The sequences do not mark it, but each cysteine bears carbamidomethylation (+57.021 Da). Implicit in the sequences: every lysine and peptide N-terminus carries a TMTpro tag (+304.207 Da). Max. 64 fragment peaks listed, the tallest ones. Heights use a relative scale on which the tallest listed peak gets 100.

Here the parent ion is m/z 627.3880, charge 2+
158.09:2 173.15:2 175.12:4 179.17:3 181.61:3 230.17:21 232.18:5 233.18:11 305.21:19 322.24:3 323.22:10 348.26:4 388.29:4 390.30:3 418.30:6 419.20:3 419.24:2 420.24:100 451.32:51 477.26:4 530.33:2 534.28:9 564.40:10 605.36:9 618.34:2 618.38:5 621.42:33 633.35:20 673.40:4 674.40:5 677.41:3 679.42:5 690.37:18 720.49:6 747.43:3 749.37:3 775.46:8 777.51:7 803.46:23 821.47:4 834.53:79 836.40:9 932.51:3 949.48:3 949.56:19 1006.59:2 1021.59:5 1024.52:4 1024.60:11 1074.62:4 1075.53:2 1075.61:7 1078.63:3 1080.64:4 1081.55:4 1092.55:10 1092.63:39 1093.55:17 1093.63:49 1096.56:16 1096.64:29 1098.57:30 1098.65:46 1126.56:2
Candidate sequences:
  N[Deamidated]GGVGIK (confidence 0.99)
Chemical formula: C43[13C]14H98N10[15N]4O16
Mass error: -1.7 ppm
Explained intensity: 48%
Taxon: Homo sapiens
Neutral mass: 1252.761 Da
Order taken from the database: none
Marked peaks:
158.09 2 none
173.15 2 none
175.12 4 none
179.17 3 none
181.61 3 none
230.17 21 none
232.18 5 none
233.18 11 none
305.21 19 intact tag
322.24 3 none
323.22 10 none
348.26 4 none
388.29 4 none
390.30 3 none
418.30 6 none
419.20 3 none
419.24 2 none
420.24 100 b(1)
451.32 51 y(1)
477.26 4 b(2)
530.33 2 none
534.28 9 b(3)
564.40 10 y(2)
605.36 9 a(4)
618.34 2 none
618.38 5 precursor-H2O++
621.42 33 y(3)
633.35 20 b(4)
673.40 4 none
674.40 5 none
677.41 3 none
679.42 5 none
690.37 18 b(5)
720.49 6 y(4)
747.43 3 none
749.37 3 none
775.46 8 a(6)
777.51 7 y(5)
803.46 23 b(6)
821.47 4 none
834.53 79 y(6)
836.40 9 none
932.51 3 none
949.48 3 none
949.56 19 none
1006.59 2 none
1021.59 5 none
1024.52 4 none
1024.60 11 none
1074.62 4 none
1075.53 2 none
1075.61 7 none
1078.63 3 none
1080.64 4 none
1081.55 4 none
1092.55 10 none
1092.63 39 none
1093.55 17 none
1093.63 49 none
1096.56 16 none
1096.64 29 none
1098.57 30 none
1098.65 46 none
1126.56 2 none

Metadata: Organism: Homo sapiens. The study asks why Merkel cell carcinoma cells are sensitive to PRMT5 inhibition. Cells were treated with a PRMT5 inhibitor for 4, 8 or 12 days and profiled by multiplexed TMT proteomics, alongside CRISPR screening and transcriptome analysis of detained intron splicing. Sample conditions: material: Merkel cell carcinoma cells. The protein sample was treated with trypsin for digestion. Instrument = Orbitrap Eclipse; fragmentation = HCD.